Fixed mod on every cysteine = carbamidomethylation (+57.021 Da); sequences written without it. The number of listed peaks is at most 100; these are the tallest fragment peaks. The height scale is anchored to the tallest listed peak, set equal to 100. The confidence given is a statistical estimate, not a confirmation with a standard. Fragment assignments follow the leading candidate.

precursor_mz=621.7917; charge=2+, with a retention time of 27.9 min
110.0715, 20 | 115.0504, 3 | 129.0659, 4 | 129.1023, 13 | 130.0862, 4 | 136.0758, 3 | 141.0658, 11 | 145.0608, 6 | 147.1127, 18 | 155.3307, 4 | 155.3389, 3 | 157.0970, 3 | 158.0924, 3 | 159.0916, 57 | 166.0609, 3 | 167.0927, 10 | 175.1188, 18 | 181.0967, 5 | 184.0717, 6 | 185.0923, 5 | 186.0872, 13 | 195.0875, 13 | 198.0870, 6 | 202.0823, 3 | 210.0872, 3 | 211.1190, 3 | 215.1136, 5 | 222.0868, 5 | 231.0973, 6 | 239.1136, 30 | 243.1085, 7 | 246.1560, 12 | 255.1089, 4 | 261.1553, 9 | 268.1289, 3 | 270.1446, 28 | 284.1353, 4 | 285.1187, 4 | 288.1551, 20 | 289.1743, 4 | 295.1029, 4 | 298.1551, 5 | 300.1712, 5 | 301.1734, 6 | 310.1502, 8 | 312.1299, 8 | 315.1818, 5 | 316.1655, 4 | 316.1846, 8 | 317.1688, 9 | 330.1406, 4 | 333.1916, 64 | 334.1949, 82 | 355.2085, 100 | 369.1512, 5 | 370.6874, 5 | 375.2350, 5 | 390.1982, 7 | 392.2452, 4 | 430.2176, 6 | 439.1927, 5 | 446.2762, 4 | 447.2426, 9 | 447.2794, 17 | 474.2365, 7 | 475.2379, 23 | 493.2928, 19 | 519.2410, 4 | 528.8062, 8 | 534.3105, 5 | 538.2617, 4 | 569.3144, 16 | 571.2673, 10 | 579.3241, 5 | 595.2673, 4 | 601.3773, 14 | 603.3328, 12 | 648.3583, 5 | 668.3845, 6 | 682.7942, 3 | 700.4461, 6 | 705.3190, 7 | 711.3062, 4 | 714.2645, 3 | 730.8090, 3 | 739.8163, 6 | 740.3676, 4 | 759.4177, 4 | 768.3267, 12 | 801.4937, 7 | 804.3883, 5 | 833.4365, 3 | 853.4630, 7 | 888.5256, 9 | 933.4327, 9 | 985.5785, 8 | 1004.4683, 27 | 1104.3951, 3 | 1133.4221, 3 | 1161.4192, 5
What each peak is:
- 147.1127: y1
- 261.1553: y3
- 390.1982: y4
- 519.2410: y5
- 705.3190: y6
- 804.3883: y7
- 933.4327: y8
- 1004.4683: y9
- 571.2673: y10²⁺
- 239.1136: b2
- 310.1502: b3
- 439.1927: b4
- 538.2617: b5
- 129.1023: y1-H2O
- 130.0862: y1-NH3
- 211.1190: a2
- 110.0715: immonium H
- 159.0916: immonium W
Top hit: THAEVWEEGGK, 99%
Molecular formula: C54H79N15O19 | Calculated monoisotopic mass: 1241.5677 Da | Matched intensity: 23% | Cleavages seen: 9 of 10 | Source protein: FOG: FHA domain (A0A0F7SUG3) | Organism: Phaffia rhodozyma | Order taken from the database: none

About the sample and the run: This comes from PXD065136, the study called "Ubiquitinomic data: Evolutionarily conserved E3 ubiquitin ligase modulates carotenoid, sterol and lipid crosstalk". The sample originates from Phaffia rhodozyma. Sample conditions: strain: CBS 6938; genotype: wild type; material: cells; time: 12 h culture; extract: K-ε-GG ubiquitin remnant peptide enrichment. Proteins were cut into peptides with trypsin. Instrument and fragmentation method: Q Exactive HF-X, HCD.